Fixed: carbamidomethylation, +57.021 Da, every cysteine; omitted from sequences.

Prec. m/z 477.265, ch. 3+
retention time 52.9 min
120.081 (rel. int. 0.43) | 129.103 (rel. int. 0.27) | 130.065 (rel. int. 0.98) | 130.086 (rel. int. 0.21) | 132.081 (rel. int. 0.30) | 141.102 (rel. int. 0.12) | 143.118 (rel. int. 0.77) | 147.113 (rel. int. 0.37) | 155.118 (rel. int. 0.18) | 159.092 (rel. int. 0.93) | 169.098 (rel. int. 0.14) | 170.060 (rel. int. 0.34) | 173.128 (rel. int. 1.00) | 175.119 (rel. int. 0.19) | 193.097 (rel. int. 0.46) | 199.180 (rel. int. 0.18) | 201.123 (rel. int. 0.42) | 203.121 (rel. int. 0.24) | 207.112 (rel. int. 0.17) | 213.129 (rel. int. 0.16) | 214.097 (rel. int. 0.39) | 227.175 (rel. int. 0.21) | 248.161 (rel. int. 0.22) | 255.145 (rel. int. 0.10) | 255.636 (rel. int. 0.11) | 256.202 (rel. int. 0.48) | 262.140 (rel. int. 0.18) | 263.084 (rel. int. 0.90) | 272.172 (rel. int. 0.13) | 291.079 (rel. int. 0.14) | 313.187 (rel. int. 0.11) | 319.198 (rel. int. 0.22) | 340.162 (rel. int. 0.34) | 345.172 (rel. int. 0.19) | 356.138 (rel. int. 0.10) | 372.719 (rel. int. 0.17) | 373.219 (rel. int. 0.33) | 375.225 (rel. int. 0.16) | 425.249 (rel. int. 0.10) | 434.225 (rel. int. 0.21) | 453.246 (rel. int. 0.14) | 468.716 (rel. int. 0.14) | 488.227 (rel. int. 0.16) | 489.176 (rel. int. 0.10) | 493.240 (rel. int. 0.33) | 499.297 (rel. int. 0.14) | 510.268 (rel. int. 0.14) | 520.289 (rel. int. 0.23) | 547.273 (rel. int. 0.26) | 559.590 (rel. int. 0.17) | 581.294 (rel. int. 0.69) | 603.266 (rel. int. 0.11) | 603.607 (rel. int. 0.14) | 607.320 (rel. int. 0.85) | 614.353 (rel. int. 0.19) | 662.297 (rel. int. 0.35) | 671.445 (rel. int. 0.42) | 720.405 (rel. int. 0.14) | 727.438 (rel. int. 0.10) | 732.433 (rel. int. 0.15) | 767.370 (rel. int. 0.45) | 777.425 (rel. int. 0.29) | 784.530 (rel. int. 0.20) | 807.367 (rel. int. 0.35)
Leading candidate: SLPAGNIGISFTPR, probability 0.99
Chemical formula: C64H104N18O19
Explained intensity: 25%
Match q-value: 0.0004
Protein's organism: Psylliodes chrysocephalus
Measured neutral mass: 1428.773 Da
Residues whose order the peaks leave open: S1-L2, P3-I7
Ion assignments: 175.12 -> y1 +R | 272.17 -> y2 +P | 373.22 -> y3 +T | 520.29 -> y4 +F | 607.32 -> y5 +S | 720.41 -> y6 +I | 777.43 -> y7 +G | 201.12 -> b2 +SL | 255.15 -> y2-NH3 | 173.13 -> a2 | 340.16 -> int PAGN | 453.25 -> int PAGNI | 510.27 -> int PAGNIG | 120.08 -> Imm-F
Probable co-eluting peptide: WWFDATK (2+), giving 147.11 -> y1 | 248.16 -> y2 | 319.20 -> y3 | 434.23 -> y4 | 581.29 -> y5 | 767.37 -> y6

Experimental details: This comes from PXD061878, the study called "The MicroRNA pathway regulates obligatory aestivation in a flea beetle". The sample under study is from Psylliodes chrysocephalus. Conditions of this sample: material: whole body, adult females (pool of 4). The sample was digested using trypsin. Recorded with HCD fragmentation (instrument: Q Exactive).